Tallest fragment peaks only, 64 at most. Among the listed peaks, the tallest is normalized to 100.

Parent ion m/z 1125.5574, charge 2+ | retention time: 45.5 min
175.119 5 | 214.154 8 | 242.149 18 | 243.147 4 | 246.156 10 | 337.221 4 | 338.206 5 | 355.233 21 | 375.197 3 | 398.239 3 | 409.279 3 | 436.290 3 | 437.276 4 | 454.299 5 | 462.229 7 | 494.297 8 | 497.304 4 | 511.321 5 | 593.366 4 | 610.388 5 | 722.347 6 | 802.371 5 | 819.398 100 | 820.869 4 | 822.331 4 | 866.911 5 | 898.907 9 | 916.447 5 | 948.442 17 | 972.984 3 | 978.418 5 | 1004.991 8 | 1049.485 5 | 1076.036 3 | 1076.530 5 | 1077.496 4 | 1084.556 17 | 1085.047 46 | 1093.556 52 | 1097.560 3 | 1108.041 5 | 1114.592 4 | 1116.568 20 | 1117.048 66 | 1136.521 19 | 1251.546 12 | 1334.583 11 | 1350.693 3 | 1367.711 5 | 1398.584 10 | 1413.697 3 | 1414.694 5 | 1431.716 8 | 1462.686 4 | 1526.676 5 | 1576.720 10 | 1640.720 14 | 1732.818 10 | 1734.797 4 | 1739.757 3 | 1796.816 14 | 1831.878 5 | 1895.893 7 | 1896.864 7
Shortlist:
#1 QLIVGVNKM(ox)DSTEPPYSEAR (very strong)
PTMs: oxidation on M9
Calculated mass: 2249.0998 Da
Precursor error: +0.2 ppm
Explained intensity: 79%
Backbone bonds with an ion: 17 of 19
Neutral mass: 2249.100 Da
Residues the ladder does not order: Q1-L2, P15-Y16
Peak assignments:
175.12  y1
214.15  a2
242.15  b2
243.15  internal NK
246.16  y2
337.22  b3-H2O
338.21  b3-NH3
355.23  b3
375.20  y3
436.29  b4-H2O
437.28  b4-NH3
454.30  b4
462.23  y4
494.30  b5-NH3
511.32  b5
593.37  b6-NH3
610.39  b6
722.35  y6
802.37  y7-NH3
819.40  y7
820.87  y14^2
866.91  y16-CH4SO^2
898.91  y16^2
948.44  y8
972.98  y18-CH4SO^2
1004.99  y18^2
1049.49  y9
1093.56  precursor-CH4SO^2
1097.56  b10-NH3
1114.59  b10
1117.05  precursor-NH3^2
1136.52  y10
1251.55  y11
1334.58  y12-CH4SO
1367.71  b13-CH4SO
1398.58  y12
1413.70  b13-H2O
1414.69  b13-NH3
1431.72  b13
1462.69  y13-CH4SO
1526.68  y13
1576.72  y14-CH4SO
1640.72  y14
1732.82  y16-CH4SO
1796.82  y16
1831.88  y17-CH4SO
1895.89  y17

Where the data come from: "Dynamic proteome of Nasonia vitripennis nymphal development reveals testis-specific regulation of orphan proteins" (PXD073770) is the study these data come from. Sample source (organism): Nasonia vitripennis. For digestion, trypsin was used. Source instrument: Q Exactive HF.